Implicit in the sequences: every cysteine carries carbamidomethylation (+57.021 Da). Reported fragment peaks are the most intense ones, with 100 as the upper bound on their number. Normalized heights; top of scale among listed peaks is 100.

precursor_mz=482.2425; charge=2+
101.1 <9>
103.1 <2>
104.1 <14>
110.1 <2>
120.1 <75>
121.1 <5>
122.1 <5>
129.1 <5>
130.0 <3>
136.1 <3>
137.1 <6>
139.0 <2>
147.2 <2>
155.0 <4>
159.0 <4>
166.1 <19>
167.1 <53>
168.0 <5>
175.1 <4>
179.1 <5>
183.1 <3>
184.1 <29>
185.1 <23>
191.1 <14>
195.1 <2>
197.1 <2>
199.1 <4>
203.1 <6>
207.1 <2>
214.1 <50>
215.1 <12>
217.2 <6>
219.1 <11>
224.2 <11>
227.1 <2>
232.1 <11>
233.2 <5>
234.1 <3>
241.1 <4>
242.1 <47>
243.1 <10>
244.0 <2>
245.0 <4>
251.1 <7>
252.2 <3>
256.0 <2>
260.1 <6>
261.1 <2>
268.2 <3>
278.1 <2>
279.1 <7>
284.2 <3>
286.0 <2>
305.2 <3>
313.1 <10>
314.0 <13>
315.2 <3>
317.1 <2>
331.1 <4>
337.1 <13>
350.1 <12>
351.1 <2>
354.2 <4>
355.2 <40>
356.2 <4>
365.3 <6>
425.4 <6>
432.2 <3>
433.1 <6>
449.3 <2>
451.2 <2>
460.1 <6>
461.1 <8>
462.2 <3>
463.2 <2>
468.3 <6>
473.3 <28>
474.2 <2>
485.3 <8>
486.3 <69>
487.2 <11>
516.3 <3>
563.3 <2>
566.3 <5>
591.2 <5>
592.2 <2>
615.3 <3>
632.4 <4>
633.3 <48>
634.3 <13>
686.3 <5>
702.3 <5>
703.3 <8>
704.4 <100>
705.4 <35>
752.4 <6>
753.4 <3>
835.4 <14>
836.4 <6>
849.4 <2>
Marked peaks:
mz,ion
101.1,a1
104.1,immonium M
120.1,immonium F
167.1,y1-H2O
185.1,y1
224.2,y2-H2O
232.1,a2
242.1,y2
260.1,b2
313.1,b3-H2O
314.0,b3-NH3
331.1,b3
337.1,y3-H2O
355.2,y3
356.2,y3 13C
461.1,b4-NH3
462.2,b4-NH3 13C
473.3,precursor-H2O++
486.3,y4
487.2,y4 13C
633.3,y5
634.3,y5 13C
704.4,y6
705.4,y6 13C
835.4,y7
836.4,y7 13C
Likeliest peptide: QMAFMLGR[+10.0083]
Estimated confidence: very strong
Mods: a heavy SILAC label on R8 | Theoretical neutral mass: 962.4705 Da | Cleavages seen: 7 of 7 | From protein: 26S proteasome non-ATPase regulatory subunit 2 (PSMD2, Q13200)

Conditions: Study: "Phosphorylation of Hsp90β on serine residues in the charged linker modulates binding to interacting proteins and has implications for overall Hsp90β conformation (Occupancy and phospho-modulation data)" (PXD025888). Sampled organism(s): Homo sapiens. Mass spectrometer: Orbitrap Fusion. Fragment masses are of low resolution, good to about 0.5 m/z.